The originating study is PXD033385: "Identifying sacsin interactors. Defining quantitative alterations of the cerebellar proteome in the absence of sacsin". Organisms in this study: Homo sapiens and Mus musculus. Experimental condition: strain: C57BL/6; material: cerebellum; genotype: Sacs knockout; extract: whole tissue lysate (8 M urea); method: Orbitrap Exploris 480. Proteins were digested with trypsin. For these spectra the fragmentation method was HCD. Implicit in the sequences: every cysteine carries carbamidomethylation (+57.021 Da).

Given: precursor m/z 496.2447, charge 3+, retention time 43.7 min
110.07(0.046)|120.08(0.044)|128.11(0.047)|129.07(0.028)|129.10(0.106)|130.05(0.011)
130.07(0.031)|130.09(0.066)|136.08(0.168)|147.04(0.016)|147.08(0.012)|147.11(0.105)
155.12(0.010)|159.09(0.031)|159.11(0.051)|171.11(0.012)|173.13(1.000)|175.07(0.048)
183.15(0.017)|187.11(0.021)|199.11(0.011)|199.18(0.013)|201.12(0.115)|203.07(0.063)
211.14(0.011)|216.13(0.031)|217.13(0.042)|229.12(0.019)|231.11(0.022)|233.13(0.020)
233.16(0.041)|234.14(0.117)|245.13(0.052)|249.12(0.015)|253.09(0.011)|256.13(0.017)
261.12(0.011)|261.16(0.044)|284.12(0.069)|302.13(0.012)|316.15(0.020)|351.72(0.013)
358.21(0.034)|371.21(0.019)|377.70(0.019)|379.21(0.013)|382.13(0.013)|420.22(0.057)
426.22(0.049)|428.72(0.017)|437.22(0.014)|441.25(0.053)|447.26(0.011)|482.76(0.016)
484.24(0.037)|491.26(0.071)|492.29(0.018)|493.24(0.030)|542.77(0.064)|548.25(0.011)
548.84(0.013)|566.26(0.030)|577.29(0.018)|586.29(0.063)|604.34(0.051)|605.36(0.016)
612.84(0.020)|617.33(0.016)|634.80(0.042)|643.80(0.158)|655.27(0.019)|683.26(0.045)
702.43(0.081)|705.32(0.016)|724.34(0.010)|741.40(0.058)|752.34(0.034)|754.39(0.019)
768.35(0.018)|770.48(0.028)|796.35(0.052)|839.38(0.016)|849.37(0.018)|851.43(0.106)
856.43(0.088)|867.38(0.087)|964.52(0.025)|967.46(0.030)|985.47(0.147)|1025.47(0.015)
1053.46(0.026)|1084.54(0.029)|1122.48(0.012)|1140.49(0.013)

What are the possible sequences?
SIDSVEDHLAWSK
Certainty: 0.99

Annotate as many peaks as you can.
mz,ion
110.07,imm. H
129.10,y1-H2O
130.09,y1-NH3
147.11,y1
159.09,imm. W
159.11,internal SV-CO
173.13,a2
175.07,internal DS-CO
187.11,internal SV
201.12,b2
203.07,internal DS
216.13,y2-H2O
229.12,internal ID
234.14,y2
253.09,internal DH
284.12,internal DSV-H2O
302.13,internal DSV
316.15,b3
371.21,y6^2+
382.13,internal EDH
420.22,y3
428.72,y7^2+
437.22,internal DHLA
484.24,b5-H2O
491.26,y4
493.24,y8^2+
542.77,y9^2+
577.29,y10-H2O^2+
586.29,y10^2+
604.34,y5
634.80,y11-H2O^2+
643.80,y11^2+
741.40,y6
856.43,y7
967.46,y8-H2O
985.47,y8
1084.54,y9

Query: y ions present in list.
y1, y2, y3, y4, y5, y6, y7, y8, y9, y10 and y11.